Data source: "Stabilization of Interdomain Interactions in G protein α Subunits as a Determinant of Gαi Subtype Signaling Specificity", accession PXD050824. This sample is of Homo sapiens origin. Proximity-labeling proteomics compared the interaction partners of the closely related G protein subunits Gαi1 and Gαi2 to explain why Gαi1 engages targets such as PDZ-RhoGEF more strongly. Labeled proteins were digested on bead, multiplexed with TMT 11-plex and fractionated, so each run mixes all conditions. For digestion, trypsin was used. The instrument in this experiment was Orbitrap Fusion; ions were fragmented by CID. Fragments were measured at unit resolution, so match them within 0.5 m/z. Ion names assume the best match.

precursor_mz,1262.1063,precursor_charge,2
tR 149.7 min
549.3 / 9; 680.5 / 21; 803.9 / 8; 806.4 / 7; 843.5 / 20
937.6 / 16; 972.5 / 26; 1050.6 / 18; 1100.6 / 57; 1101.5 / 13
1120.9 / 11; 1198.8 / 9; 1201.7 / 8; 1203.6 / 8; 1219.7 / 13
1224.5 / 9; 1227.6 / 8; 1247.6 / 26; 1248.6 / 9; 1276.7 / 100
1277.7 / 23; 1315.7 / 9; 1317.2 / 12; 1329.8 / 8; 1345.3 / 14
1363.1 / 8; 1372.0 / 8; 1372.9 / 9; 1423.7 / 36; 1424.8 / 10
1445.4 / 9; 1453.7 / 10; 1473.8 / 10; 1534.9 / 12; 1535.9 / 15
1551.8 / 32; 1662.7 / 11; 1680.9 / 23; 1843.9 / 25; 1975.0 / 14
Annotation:
m/z 549.3: b(3)
m/z 680.5: b(4)
m/z 806.4: y(6)
m/z 843.5: b(5)
m/z 937.6: y(7)
m/z 972.5: b(6)
m/z 1050.6: y(8)
m/z 1100.6: b(7)
m/z 1101.5: b(7) 13C
m/z 1219.7: a(8)
m/z 1247.6: b(8)
m/z 1248.6: b(8) 13C
m/z 1276.7: y(10)
m/z 1277.7: y(10) 13C
m/z 1423.7: y(11)
m/z 1424.8: y(11) 13C
m/z 1473.8: b(10)
m/z 1534.9: y(12)-NH3
m/z 1551.8: y(12)
m/z 1680.9: y(13)
m/z 1843.9: y(14)
m/z 1975.0: y(15)
Putative peptide: (tmt)-ATFMYEQFPELMNMLWSR
Confidence: 99%
Modifications: a TMT 6/10/11-plex tag on the N-terminus
Molecular formula: C113[13C]4H172N25[15N]O30S3
Precursor mass error: -0.7 ppm
Bond coverage: 9 of 17
Species: Homo sapiens
Measured neutral mass: 2522.198 Da
Stretches of unproven order: A1-F3, P9-E10, N13-R18